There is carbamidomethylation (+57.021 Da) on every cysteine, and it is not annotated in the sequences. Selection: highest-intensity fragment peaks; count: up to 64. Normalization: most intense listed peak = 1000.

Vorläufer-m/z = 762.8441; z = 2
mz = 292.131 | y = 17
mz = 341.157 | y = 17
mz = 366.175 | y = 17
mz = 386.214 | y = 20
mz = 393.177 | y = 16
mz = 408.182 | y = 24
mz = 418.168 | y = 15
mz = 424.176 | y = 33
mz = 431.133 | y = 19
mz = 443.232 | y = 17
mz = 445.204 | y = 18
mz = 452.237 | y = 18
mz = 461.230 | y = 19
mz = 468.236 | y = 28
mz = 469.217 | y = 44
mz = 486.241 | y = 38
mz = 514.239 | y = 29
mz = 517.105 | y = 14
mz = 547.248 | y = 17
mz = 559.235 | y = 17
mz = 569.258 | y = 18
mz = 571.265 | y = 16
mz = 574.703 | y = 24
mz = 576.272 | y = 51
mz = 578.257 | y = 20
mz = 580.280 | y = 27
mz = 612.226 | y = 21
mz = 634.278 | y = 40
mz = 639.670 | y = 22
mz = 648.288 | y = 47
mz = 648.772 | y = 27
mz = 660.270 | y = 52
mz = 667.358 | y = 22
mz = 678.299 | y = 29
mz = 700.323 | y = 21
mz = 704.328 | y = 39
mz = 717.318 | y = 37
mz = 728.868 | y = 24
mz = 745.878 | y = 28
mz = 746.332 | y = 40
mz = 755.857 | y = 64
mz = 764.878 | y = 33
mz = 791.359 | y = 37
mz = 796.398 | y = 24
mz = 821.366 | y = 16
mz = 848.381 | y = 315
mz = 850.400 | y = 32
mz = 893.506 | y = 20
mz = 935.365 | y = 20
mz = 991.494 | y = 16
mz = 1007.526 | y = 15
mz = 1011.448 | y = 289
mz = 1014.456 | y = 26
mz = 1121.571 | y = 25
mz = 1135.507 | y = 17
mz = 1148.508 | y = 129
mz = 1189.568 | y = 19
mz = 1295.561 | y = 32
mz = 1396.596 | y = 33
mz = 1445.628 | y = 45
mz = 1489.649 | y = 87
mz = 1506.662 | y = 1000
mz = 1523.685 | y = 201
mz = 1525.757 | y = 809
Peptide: QTFHYGSQGQTDR 99%
Modifications: none
Calculated monoisotopic mass: 1523.6753 Da
Share of listed intensity explained: 25%
Backbone bonds with an ion: 7 of 12
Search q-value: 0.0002
From protein: Sialate O-acetylesterase (Siae, P70665)
Residues: 328-340
Species: Mus musculus
Identified fragments: 576.272 y_5; 704.328 y_6; 791.359 y_7; 848.381 y_8; 1011.448 y_9; 1148.508 y_10; 1295.561 y_11; 648.288 y_11²⁺; 514.239 b_4; 660.270 b_5-NH3; 559.235 b_10-NH3²⁺; 486.241 a_4

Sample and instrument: Organism of origin: Mus musculus. Conditions of this sample: material: sperm from caudal epididymis; time: 8 weeks old; multiplexed genotypes: Tmem232 knockout and wild type. Digested with trypsin. Instrument used: timsTOF Pro. The software merged each recognised isotope cluster into one peak at charge 1.